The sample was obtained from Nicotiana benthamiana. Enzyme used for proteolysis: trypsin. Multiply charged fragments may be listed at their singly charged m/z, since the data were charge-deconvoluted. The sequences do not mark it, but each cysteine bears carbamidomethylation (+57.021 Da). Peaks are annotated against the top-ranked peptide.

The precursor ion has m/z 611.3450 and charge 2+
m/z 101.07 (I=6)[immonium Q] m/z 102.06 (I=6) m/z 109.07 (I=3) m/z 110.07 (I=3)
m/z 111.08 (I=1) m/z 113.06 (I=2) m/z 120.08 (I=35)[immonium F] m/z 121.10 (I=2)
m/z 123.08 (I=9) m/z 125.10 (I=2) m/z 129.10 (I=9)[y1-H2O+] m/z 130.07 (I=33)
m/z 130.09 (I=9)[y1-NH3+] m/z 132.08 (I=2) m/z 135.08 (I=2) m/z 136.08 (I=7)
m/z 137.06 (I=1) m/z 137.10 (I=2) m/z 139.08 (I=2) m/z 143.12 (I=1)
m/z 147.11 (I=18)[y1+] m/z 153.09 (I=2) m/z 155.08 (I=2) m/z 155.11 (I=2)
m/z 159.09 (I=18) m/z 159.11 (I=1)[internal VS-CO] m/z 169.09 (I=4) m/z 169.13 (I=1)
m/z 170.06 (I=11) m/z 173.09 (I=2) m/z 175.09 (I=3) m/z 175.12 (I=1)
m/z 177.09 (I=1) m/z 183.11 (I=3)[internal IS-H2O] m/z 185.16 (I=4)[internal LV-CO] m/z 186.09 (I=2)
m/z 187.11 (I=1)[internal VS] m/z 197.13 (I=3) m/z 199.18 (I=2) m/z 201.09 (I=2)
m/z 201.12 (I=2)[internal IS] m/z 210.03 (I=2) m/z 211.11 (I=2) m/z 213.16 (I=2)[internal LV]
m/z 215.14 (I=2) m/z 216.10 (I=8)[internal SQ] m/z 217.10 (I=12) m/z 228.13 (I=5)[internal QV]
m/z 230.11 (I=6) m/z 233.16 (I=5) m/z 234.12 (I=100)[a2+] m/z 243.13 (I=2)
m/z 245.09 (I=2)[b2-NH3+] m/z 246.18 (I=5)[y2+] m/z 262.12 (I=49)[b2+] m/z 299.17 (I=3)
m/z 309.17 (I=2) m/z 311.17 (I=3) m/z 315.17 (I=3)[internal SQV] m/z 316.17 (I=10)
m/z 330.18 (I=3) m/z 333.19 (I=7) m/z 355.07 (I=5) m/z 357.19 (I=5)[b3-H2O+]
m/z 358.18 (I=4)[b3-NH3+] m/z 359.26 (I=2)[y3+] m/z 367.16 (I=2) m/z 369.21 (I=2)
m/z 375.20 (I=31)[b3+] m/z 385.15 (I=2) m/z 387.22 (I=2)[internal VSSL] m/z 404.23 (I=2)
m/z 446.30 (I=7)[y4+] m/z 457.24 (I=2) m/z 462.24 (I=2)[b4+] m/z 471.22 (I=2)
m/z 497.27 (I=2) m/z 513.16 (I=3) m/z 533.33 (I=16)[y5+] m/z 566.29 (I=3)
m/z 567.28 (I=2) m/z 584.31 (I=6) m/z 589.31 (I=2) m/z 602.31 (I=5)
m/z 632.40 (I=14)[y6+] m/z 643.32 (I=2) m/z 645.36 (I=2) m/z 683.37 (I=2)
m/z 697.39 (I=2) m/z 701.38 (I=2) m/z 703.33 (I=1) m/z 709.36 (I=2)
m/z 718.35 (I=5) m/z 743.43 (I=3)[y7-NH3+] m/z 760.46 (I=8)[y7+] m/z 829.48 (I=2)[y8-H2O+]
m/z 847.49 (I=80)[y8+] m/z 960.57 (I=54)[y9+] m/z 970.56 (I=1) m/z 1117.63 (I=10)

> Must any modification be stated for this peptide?
No, none.

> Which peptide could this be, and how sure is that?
{"NFISQVSSLVK": "99%"}

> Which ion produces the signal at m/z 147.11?
m/z 147.11: y1+, the last residue (K), charge 1+.

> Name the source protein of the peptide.
Biotin carboxyl carrier protein of acetyl-CoA carboxylase (LOC104211915, A0A1U7UYW6, Nicotiana sylvestris), residues 116 to 126; the same sequence is also encoded elsewhere (other genes: 2).

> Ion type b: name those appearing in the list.
b2, b3 and b4.

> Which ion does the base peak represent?
For m/z 234.12, the assignment is a2+: the first 2 residues (NF), charge 1+, minus CO.